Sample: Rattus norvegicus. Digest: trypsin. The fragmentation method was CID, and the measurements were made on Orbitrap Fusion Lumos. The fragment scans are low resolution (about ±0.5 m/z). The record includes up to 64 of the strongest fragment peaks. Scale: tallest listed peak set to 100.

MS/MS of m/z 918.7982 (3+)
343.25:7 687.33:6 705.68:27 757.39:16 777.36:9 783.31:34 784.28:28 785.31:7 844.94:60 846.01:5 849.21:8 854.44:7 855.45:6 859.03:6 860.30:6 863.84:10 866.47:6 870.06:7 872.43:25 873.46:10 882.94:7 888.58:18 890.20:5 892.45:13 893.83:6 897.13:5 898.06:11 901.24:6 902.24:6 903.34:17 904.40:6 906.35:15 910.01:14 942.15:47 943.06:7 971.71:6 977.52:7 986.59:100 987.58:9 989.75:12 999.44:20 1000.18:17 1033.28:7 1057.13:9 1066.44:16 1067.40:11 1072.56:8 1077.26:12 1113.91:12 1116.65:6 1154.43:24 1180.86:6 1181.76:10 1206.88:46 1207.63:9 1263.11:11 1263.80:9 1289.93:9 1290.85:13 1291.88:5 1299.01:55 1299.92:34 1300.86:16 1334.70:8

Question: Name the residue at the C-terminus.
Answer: Arginine, i.e. R.

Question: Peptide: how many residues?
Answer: It has 19 residues.

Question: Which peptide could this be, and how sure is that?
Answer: (+229.16)-IWLDDVSC(+57.02)SGK(+229.16)EESLELC(+57.02)R, almost certain, 99%

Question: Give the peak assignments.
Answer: 343.25 = b1, 757.39 = b4, 777.36 = y6, 849.21 = y12^2+, 854.44 = b5-18, 860.30 = b11^2+, 872.43 = b5, 873.46 = b5 isotope, 892.45 = y13^2+, 906.35 = y7, 942.15 = y14^2+, 971.71 = b6, 989.75 = b13^2+, 999.44 = y15^2+, 1033.28 = b14^2+, 1057.13 = y16^2+, 1113.91 = y17^2+, 1154.43 = b16^2+, 1206.88 = y18^2+, 1290.85 = b18^2+

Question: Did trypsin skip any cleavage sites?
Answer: 1 altogether: after K11.

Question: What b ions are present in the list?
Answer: b1, b4, b5, b6, b11, b13, b14, b16 and b18.